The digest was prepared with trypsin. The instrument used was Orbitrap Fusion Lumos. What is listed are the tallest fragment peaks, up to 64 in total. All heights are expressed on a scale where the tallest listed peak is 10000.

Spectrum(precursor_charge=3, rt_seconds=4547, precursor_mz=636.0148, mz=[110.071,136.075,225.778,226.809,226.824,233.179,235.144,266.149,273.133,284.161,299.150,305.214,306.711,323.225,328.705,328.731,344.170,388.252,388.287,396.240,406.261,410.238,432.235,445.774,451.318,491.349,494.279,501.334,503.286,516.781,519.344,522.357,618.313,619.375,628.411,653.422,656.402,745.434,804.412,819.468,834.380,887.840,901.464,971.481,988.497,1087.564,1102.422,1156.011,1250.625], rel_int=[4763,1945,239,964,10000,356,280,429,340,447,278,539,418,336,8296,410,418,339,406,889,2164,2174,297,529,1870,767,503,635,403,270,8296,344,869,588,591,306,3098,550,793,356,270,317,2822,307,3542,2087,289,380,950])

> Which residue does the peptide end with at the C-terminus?
It is arginine (R).

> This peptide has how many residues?
Length: 13 residues.

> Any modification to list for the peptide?
Yes. On the peptide: a TMTpro tag on the N-terminus.

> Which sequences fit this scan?
[TMTpro]-TIHYVSPSVWAWR
Estimated confidence: secure
Other contenders: none in contention

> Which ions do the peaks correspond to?
432.235 [y3], 618.313 [y4], 804.412 [y6], 901.464 [y7], 988.497 [y8], 1087.564 [y9], 1250.625 [y10], 406.261 [b1], 519.344 [b2], 656.402 [b3], 328.705 [b3++], 819.468 [b4], 410.238 [b4++], 503.286 [b6++], 344.170 [y2-NH3], 501.334 [b2-H2O], 494.279 [b6-H2O++], 491.349 [a2], 628.411 [a3], 266.149 [int. VSP-H2O], 284.161 [int. VSP], 110.071 [H immonium], 136.075 [Y immonium], 305.214 [whole tag]